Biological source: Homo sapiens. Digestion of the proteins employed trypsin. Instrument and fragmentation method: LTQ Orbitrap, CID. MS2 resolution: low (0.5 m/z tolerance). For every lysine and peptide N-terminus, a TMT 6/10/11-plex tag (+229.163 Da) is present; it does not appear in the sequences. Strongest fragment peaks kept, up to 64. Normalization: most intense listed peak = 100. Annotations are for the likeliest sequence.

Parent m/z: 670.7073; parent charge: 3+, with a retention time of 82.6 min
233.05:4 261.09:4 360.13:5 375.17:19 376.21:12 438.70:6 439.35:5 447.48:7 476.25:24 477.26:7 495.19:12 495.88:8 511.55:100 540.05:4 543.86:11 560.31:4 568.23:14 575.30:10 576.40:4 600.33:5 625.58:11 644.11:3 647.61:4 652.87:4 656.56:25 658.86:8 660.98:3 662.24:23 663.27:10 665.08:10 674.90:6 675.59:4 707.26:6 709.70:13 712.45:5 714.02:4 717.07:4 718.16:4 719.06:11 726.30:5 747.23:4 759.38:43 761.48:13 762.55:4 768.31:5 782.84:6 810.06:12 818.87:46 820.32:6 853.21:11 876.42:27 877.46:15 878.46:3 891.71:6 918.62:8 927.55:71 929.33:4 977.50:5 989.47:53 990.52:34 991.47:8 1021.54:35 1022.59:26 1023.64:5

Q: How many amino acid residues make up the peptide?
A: A total of 15 residues.

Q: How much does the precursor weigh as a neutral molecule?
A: 2009.100 Da; that is (m/z − 1.00728) times 3.

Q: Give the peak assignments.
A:
375.17  y3
476.25  y4
575.30  y5
662.24  y6
1021.54  y9
511.55  y9++
568.23  y10++
600.33  b3
876.42  b5
989.47  b6
543.86  b7++
625.58  b8++
674.90  b9++
818.87  b12++
918.62  b14++
853.21  b13-H2O++
761.48  y7 or y13-H2O++
477.26  y4 isotope
576.40  y5 isotope
663.27  y6 isotope
877.46  b5 isotope
990.52  b6 isotope
1022.59  y9 isotope

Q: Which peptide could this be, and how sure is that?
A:
1) LQEFELPYVSVTSLR | 0.99

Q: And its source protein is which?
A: Sorting nexin-17 (SNX17, Q15036), residues 179 to 193.